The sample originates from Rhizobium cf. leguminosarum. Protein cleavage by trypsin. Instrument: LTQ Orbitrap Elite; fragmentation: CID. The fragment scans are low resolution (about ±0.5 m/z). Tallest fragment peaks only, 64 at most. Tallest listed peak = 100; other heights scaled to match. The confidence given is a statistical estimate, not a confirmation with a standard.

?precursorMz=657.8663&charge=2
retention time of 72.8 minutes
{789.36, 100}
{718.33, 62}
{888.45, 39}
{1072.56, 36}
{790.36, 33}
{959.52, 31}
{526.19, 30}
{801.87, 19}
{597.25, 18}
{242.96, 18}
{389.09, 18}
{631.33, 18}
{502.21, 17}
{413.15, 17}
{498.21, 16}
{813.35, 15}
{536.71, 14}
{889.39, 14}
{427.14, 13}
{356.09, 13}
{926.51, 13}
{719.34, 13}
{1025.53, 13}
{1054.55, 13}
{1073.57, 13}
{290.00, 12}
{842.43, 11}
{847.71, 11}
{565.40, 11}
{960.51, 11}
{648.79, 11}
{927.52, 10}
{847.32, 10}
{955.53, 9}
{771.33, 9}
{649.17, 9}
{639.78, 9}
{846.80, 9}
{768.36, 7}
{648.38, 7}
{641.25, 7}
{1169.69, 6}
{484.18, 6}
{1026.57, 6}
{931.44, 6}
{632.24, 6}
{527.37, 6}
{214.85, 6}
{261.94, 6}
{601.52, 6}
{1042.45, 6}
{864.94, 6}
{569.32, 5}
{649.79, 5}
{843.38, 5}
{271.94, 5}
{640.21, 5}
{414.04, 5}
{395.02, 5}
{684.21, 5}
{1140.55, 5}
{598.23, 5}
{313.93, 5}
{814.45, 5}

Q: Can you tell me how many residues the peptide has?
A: The peptide is 12 residues long.

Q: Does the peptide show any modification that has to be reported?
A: No, there is none to report.

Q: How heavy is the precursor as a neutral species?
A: 1313.718 Da. Working: subtract the proton mass 1.00728 from the m/z, then multiply by 2.

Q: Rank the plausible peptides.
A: IEIAVASELVDR
Confidence: 99%

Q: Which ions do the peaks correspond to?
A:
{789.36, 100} y7+
{718.33, 62} y6+
{888.45, 39} y8+
{1072.56, 36} y10+
{790.36, 33} y7+ iso1
{959.52, 31} y9+
{526.19, 30} b5+
{801.87, 19} n/a
{597.25, 18} b6+
{242.96, 18} b2+
{389.09, 18} y3+
{631.33, 18} y5+
{502.21, 17} y4+
{413.15, 17} n/a
{498.21, 16} a5+
{813.35, 15} b8+
{536.71, 14} y10++
{889.39, 14} y8+ iso1
{427.14, 13} b4+
{356.09, 13} b3+
{926.51, 13} b9+
{719.34, 13} y6+ iso1
{1025.53, 13} b10+
{1054.55, 13} y10-H2O+
{1073.57, 13} y10+ iso1
{290.00, 12} y2+
{842.43, 11} n/a
{847.71, 11} n/a
{565.40, 11} n/a
{960.51, 11} y9+ iso1
{648.79, 11} parent-H2O++
{927.52, 10} n/a
{847.32, 10} n/a
{955.53, 9} n/a
{771.33, 9} y7-H2O+
{649.17, 9} n/a
{639.78, 9} n/a
{846.80, 9} n/a
{768.36, 7} n/a
{648.38, 7} n/a
{641.25, 7} n/a
{1169.69, 6} n/a
{484.18, 6} y4-H2O+
{1026.57, 6} b10+ iso1
{931.44, 6} n/a
{632.24, 6} y5+ iso1
{527.37, 6} b5+ iso1
{214.85, 6} n/a
{261.94, 6} n/a
{601.52, 6} n/a
{1042.45, 6} n/a
{864.94, 6} n/a
{569.32, 5} a6+
{649.79, 5} n/a
{843.38, 5} n/a
{271.94, 5} n/a
{640.21, 5} n/a
{414.04, 5} n/a
{395.02, 5} n/a
{684.21, 5} b7+
{1140.55, 5} b11+
{598.23, 5} b6+ iso1
{313.93, 5} n/a
{814.45, 5} b8+ iso1